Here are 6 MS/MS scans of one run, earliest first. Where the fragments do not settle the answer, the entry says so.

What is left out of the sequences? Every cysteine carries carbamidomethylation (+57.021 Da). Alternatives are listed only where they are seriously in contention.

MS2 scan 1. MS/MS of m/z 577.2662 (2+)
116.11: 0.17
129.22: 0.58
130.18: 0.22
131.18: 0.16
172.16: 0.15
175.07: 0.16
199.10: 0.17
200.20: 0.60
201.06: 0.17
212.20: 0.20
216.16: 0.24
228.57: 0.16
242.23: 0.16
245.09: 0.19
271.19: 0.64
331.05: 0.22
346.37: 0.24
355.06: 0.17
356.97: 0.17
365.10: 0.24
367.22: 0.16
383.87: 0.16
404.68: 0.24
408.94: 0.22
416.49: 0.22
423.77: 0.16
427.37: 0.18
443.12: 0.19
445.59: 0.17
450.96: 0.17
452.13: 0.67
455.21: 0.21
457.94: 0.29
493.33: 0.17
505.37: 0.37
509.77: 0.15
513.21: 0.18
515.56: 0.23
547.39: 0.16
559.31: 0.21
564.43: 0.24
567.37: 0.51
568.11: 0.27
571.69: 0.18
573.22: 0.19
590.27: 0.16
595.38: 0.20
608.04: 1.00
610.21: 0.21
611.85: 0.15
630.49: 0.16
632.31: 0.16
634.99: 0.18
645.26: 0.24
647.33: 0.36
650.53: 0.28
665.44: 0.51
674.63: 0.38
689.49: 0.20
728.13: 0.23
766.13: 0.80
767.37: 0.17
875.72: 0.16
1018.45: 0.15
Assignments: no assignments
ID: not identified

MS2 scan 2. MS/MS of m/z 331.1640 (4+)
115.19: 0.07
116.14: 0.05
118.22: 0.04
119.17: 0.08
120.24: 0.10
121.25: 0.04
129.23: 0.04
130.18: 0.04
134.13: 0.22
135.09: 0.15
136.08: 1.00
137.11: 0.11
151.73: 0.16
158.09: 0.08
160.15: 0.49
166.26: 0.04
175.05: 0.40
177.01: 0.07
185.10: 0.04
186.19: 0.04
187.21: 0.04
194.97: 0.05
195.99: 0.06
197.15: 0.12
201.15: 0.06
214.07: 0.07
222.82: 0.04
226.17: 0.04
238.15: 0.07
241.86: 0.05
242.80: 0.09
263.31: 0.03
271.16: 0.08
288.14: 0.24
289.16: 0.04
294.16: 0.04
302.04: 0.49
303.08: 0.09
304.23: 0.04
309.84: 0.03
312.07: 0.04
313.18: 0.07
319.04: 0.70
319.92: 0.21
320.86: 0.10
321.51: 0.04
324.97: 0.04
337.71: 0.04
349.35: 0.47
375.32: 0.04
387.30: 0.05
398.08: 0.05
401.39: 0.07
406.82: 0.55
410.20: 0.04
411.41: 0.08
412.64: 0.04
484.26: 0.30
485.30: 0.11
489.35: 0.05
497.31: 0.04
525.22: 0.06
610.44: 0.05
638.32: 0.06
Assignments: no assignments
ID: no peptide assigned

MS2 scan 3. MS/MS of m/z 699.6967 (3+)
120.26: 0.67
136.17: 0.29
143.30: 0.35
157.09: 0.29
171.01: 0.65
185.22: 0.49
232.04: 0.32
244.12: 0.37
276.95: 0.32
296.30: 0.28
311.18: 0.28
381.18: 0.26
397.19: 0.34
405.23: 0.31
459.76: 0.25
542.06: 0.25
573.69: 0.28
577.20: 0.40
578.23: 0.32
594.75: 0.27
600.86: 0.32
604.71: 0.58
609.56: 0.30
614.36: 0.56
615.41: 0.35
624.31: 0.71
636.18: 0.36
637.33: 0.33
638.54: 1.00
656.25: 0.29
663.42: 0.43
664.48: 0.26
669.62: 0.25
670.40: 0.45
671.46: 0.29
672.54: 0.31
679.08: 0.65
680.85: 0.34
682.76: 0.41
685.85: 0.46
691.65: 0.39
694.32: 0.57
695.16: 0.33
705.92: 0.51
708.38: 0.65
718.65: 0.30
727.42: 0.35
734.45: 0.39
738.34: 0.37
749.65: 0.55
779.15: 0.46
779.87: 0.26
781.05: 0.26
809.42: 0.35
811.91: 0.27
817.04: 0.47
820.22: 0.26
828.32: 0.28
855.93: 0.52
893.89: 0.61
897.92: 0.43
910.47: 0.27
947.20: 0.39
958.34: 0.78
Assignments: no assignments
ID: unidentified

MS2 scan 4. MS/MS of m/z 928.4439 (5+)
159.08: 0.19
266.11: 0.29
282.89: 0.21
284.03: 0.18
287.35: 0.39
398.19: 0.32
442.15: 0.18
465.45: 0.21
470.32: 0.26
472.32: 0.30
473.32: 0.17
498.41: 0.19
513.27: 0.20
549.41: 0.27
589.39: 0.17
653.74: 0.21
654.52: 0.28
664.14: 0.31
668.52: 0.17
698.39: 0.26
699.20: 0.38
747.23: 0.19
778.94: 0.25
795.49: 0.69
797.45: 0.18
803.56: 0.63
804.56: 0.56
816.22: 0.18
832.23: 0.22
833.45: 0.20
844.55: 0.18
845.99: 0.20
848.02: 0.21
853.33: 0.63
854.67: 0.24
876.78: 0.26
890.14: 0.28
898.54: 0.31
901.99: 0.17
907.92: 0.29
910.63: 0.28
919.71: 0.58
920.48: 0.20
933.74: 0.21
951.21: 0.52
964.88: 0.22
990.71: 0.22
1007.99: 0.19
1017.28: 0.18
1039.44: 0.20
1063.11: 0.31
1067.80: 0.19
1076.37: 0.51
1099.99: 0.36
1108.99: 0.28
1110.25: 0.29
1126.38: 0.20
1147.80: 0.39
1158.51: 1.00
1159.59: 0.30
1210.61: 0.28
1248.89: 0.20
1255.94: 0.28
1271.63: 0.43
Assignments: no assignments
ID: unassigned

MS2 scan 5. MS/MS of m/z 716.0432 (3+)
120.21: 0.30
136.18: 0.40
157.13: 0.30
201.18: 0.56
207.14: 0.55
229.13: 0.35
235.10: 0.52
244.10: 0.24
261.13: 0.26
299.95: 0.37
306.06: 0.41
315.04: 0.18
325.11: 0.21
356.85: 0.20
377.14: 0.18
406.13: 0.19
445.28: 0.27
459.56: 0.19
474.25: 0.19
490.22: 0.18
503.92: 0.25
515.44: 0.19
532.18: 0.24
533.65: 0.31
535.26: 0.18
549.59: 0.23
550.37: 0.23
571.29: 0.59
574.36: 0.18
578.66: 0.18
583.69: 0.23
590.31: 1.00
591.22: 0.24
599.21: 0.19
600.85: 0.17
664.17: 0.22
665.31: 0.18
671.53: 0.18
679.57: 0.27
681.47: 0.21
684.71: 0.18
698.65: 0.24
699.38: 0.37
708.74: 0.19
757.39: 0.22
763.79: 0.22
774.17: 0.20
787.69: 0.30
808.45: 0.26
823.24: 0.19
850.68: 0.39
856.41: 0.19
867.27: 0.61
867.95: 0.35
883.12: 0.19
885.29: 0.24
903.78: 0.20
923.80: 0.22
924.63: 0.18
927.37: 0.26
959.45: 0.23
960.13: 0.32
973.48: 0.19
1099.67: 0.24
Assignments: no assignments
ID: none found

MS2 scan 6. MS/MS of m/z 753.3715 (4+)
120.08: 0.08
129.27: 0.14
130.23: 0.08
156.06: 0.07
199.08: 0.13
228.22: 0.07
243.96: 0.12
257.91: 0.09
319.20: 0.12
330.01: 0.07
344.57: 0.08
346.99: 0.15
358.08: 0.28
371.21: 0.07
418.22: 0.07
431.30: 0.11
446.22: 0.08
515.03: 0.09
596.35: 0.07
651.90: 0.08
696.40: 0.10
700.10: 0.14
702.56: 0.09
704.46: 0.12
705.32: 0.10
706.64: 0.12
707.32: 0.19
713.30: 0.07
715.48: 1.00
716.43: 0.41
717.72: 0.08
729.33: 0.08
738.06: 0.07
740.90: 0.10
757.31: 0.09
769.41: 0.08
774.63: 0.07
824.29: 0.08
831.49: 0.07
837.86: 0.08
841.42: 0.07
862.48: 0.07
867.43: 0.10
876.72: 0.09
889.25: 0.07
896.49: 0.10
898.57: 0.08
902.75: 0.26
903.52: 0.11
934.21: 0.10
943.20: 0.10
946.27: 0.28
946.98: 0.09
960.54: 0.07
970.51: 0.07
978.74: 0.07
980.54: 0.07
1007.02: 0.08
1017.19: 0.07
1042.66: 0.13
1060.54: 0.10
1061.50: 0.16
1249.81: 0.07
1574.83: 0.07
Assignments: no assignments
ID: unknown

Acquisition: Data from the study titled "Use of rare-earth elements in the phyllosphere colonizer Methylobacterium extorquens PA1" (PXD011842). Material from Methylorubrum extorquens PA1 was analysed. Protease: trypsin. Instrument: Orbitrap Fusion; fragmentation: HCD. MS2 resolution: low (0.5 m/z tolerance).